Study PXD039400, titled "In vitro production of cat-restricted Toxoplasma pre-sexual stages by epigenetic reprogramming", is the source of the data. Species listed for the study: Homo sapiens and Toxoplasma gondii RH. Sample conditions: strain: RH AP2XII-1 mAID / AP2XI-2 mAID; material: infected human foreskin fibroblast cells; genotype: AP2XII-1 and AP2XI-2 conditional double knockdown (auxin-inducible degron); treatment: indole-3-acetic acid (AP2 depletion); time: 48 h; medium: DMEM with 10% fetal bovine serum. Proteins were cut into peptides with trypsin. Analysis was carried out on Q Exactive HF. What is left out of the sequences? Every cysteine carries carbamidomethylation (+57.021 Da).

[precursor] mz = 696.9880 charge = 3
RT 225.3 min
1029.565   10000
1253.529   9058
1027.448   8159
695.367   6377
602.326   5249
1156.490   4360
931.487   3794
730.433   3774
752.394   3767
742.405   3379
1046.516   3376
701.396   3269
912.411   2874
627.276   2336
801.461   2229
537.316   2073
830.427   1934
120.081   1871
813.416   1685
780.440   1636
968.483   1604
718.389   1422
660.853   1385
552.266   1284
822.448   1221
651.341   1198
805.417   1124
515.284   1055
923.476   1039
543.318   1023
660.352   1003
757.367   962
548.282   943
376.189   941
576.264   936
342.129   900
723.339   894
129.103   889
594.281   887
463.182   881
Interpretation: FIDAFELPEDCTVEEFK (prob. 99%)
PTMs: only the fixed ones; Precursor error: +1.1 ppm; Share of listed intensity explained: 37%; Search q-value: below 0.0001; From protein: Trans-2,3-enoyl-CoA reductase, putative (BN1205_032720, A0A0F7USI8); Taxon: Toxoplasma gondii; Observed mass: 2087.942 Da
Peak assignments: 120.08 immonium F, 129.10 y1-H2O, 376.19 b3, 463.18 DAFE internal, 552.27 y4, 627.28 y10++, 651.34 y5, 723.34 b6, 752.39 y6, 912.41 y7, 1027.45 y8, 1156.49 y9, 1253.53 y10